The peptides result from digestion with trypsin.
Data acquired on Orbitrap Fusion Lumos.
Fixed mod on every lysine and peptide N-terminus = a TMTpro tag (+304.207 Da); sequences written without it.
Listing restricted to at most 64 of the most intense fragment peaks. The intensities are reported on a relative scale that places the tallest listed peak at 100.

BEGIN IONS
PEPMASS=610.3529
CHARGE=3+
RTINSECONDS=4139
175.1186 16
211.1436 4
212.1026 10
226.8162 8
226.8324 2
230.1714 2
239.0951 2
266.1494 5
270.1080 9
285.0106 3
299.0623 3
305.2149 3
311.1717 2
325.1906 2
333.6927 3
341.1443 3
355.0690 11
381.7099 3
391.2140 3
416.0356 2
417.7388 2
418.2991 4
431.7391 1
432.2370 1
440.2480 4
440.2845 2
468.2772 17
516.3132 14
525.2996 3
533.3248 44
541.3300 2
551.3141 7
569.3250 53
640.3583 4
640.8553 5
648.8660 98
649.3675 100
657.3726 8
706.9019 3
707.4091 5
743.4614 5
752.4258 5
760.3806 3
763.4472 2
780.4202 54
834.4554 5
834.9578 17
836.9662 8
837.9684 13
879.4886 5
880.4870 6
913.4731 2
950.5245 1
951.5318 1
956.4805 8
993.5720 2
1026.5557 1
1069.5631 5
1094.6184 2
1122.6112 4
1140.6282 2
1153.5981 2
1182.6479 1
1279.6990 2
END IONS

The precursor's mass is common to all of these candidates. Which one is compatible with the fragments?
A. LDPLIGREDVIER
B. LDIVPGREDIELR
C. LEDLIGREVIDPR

Best fit: A

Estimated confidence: 0.99
Interpreted peaks:
175.1186: y1
305.2149: intact tag
418.2991: b1
516.3132: y4
533.3248: b2
640.3583: y11-17(2+)
640.8553: y11-17(2+)+i
648.8660: y11(2+)
649.3675: y11(2+)+i
657.3726: b9(2+)
706.9019: b10(2+)
743.4614: b4
760.3806: y6
763.4472: b11(2+)
956.4805: y8-17
1069.5631: y9-17
1182.6479: y10-17
1279.6990: y11-17